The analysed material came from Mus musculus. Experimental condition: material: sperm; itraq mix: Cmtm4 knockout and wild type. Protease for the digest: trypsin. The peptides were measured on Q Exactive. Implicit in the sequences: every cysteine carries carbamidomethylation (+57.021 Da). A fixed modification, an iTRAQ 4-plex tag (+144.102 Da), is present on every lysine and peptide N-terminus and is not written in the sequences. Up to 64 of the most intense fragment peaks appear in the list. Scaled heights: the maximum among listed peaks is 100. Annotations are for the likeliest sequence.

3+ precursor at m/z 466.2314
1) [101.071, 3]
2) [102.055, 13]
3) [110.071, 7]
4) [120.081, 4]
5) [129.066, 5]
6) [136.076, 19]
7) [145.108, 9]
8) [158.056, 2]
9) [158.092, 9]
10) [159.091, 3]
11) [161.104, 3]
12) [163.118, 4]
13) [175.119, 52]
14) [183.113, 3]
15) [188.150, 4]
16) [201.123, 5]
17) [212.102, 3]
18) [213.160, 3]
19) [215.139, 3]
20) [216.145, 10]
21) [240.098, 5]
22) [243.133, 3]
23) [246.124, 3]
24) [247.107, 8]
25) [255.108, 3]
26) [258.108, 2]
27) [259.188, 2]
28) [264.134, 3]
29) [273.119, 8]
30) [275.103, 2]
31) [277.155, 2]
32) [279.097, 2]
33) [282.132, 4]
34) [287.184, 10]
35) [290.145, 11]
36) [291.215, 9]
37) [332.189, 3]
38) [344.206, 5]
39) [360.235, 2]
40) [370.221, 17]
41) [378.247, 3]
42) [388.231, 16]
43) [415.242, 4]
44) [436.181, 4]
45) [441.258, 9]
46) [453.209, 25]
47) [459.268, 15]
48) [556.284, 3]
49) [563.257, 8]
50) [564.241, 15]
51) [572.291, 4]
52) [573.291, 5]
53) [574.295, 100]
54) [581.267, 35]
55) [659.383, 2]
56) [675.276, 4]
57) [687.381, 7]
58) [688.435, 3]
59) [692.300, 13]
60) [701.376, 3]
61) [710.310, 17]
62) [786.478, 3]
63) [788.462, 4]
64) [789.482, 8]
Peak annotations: 101.071 is immonium Q, 102.055 is immonium E, 136.076 is immonium Y, 145.108 is cleaved tag, 158.092 is y1-NH3+, 175.119 is y1+, 188.150 is a1+, 215.139 is int(LE-CO), 216.145 is b1+, 240.098 is int(EQ-H2O), 243.133 is int(LE), 258.108 is int(EQ), 259.188 is a2+, 273.119 is y2-NH3+, 279.097 is int(YD), 282.132 is y4-H2O++, 287.184 is b2+, 290.145 is y2+, 360.235 is a3+, 370.221 is b3-H2O+, 388.231 is b3+, 436.181 is y3-NH3+, 441.258 is b4-H2O+, 453.209 is y3+, 459.268 is b4+, 556.284 is b5-H2O+, 563.257 is y4-H2O+, 564.241 is y4-NH3+, 574.295 is b5+, 581.267 is y4+, 659.383 is a6+, 687.381 is b6+, 692.300 is y5-H2O+, 710.310 is y5+
Top candidate: AATADLEQYDR
How sure: 99%
Error: -2.0 ppm
Matched intensity: 79%
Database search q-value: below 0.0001
Source protein: Nucleobindin-2 (Nucb2, P81117)
Residues: 161-171
Measured neutral mass: 1395.672 Da
Order not shown by the fragments: none